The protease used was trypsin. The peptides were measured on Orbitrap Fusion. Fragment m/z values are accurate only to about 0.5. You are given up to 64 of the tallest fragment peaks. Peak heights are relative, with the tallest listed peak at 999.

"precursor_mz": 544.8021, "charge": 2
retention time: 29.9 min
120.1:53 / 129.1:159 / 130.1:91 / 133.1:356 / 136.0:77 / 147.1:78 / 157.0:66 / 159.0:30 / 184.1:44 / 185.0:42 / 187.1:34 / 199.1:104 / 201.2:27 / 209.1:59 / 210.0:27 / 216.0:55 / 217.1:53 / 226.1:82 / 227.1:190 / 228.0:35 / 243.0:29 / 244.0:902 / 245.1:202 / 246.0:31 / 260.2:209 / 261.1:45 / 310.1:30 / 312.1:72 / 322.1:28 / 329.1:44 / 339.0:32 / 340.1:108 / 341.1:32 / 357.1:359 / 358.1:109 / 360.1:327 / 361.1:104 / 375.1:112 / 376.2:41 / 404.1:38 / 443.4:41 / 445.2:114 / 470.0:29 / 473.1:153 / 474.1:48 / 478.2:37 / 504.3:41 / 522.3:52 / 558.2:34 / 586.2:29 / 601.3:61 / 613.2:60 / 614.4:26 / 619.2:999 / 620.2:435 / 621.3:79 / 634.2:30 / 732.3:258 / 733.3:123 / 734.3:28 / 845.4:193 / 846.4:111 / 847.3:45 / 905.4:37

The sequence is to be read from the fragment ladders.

The precursor at m/z 544.8021 with charge 2+ has a neutral mass of 1087.590 Da.

y ions in order from the C-terminus, measured from water plus a proton (19.018):
y1 147.1: +128.1 = K/Q
y2 260.2: +113.1 = L/I
y3 375.1: +114.9 = D
y4 522.3: +147.2 = F
y5 619.2: +96.9 = P
y6 732.3: +113.1 = L/I
y7 845.4: +113.1 = L/I
Delta (MH+ - last y): 243.2 = a mass that would fit D + K/Q, or E + N, or G + W, or R + S

For the b series, read from the N-terminus and start from a proton (1.007):
b2 244.0: +243.0 = a mass that would fit D + K/Q, or E + N, or G + W, or R + S
b3 357.1: +113.1 = L/I

Putting the steps together: [243.0]LLPFDL(K/Q). This is not a full sequence. L is written for L/I.

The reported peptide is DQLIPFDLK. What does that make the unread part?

DQ weighs 243.086, for the gap of 243.0.
Peptide mass: 1087.591 Da (calculated).

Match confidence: 0.99
Ions assigned: 619.2 = y5 | 244.0 = b2 | 620.2 = y5 M+1 | 357.1 = b3 | 732.3 = y6 | 260.2 = y2 | 845.4 = y7 | 227.1 = b2-NH3 | 129.1 = y1-H2O | 733.3 = y6 M+1 | 375.1 = y3 | 846.4 = y7 M+1 | 340.1 = b3-NH3 | 226.1 = b2-H2O | 147.1 = y1 | 601.3 = y5-H2O | 216.0 = a2 | 120.1 = imm. F | 522.3 = y4 | 329.1 = a3 | 339.0 = b3-H2O | 310.1 = y5(2+)